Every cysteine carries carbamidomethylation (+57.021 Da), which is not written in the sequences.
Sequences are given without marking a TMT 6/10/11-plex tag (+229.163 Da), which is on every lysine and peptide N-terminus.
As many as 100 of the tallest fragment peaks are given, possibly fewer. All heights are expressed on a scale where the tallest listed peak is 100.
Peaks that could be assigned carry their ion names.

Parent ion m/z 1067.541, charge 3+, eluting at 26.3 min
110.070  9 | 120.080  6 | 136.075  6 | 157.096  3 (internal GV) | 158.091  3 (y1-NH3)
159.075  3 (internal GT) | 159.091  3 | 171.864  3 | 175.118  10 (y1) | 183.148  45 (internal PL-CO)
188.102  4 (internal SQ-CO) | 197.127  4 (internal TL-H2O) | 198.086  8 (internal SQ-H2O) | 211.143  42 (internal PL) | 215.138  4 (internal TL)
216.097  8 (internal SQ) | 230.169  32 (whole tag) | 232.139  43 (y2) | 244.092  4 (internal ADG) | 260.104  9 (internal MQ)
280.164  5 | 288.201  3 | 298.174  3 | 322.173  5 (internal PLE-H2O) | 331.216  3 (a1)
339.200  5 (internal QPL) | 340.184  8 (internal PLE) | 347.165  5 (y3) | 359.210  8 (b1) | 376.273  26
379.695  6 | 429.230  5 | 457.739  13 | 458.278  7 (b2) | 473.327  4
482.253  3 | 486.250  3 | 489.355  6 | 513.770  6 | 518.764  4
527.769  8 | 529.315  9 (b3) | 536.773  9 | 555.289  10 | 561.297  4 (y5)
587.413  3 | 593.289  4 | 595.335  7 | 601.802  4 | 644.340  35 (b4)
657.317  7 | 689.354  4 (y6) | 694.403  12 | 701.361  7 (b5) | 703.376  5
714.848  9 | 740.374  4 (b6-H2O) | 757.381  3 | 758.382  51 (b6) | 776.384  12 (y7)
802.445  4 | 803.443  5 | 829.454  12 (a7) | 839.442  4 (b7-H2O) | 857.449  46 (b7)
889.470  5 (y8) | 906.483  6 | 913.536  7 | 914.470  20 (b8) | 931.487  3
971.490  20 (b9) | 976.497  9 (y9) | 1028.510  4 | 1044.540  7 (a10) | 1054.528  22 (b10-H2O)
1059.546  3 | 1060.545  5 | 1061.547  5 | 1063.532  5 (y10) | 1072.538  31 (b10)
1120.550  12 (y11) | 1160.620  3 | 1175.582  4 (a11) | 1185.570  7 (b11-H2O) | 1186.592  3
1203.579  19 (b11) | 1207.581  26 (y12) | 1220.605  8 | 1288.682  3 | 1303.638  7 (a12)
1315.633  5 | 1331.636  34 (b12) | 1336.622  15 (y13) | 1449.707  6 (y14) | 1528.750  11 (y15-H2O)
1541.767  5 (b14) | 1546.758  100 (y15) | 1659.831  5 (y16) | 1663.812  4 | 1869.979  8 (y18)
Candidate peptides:
1. EVADGGVGGTMQPLIPLESGSSLSQTLDGR, 99%
Elemental formula: C132[13C]4H227N36[15N]O49S | Bonds covered: 27 of 29 | Order not fixed by the main ion series: P13-L14, T26-L27

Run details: Digested with trypsin. The technique used to fragment the peptides was HCD.